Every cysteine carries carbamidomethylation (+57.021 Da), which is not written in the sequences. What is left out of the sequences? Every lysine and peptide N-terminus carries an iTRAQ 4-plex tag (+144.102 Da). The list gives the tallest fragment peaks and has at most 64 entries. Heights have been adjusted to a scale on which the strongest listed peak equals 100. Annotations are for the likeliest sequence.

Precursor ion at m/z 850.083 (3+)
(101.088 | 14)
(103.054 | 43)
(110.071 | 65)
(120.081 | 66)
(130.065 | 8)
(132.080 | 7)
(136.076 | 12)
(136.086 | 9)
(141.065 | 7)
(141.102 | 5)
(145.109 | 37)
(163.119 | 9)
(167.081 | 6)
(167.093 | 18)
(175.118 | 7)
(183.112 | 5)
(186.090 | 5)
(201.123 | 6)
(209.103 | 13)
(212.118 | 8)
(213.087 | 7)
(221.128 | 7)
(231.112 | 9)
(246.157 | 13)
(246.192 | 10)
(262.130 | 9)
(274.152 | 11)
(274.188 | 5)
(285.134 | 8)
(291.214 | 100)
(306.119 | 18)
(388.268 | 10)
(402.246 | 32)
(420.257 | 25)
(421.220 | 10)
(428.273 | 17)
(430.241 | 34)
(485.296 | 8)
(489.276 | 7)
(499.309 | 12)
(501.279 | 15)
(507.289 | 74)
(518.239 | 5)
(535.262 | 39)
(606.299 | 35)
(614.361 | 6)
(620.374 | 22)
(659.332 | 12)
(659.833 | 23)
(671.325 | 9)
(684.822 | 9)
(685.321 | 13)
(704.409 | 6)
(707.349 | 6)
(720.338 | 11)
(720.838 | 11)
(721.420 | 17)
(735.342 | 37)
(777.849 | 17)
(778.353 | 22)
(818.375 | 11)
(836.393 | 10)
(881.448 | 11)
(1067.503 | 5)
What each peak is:
291.214 → y1
420.257 → y2
507.289 → y3
620.374 → y4
721.420 → y5
881.448 → y6
659.332 → y10++
274.152 → b1
421.220 → b2
535.262 → b3
606.299 → b4
735.342 → b5
836.393 → b6
684.822 → b10++
720.338 → b11++
777.849 → b12++
274.188 → y1-NH3
402.246 → y2-H2O
489.276 → y3-H2O
518.239 → b3-NH3
818.375 → b6-H2O
246.157 → a1
707.349 → a5
183.112 → int(LS-H2O)
201.123 → int(LS)
209.103 → int(HA)
285.134 → int(FH)
110.071 → Imm-H
120.081 → Imm-F
145.109 → cleaved tag
685.321 → b10++ 13C
720.838 → b11++ 13C
778.353 → b12++ 13C
Shortlist:
1) EFNAETFTFHADICTLSEK 0.99
Modified residues: only the fixed ones
Elemental formula: C108[13C]6H170N26[15N]2O36S
Calculated monoisotopic mass: 2547.2195 Da
Share of listed intensity explained: 68%
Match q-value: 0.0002
Source protein: Albumin (ALB, P02768)
Location: 525-543
Measured neutral mass: 2547.227 Da
Residues the ladder does not order: F7-F9

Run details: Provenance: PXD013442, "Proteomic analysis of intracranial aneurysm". Source species: Homo sapiens. Sample conditions: material: brain vessel tissue; groups in itraq mix: control and three intracranial aneurysm subgroups (pooled). Proteins were digested with trypsin. The mass spectrometer used was LTQ Orbitrap, with HCD as the fragmentation method.